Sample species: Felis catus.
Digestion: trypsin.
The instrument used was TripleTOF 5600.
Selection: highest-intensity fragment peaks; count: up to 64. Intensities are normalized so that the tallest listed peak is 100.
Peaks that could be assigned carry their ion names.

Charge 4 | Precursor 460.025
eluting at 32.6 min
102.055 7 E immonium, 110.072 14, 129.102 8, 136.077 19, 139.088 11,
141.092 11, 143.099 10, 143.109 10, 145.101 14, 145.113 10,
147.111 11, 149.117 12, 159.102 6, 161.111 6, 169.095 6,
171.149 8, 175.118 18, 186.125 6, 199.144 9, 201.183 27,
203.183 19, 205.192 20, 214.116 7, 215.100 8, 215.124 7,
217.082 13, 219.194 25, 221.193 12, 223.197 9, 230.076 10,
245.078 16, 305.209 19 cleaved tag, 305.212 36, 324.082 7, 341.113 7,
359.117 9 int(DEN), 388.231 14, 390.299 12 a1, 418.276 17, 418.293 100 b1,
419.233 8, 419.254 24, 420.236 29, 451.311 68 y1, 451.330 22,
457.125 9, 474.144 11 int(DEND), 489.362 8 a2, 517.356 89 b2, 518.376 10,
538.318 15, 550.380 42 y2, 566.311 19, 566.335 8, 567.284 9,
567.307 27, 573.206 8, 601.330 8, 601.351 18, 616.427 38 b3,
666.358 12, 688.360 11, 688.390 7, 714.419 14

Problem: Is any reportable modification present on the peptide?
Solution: Yes - an iTRAQ 8-plex tag on the N-terminus and an iTRAQ 8-plex tag on K11.

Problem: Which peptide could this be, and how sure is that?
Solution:
  (itraq8)-LVVVDENDVVK(itraq8): 98%

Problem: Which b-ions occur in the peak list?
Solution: b1, b2 and b3.

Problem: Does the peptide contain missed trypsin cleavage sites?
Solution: The peptide contains none.

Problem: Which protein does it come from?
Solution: 5'-AMP-activated protein kinase subunit gamma-1 (PRKAG1, A0ABI7Z8H6), residues 293 to 303.

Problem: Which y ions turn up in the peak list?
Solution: y1 and y2.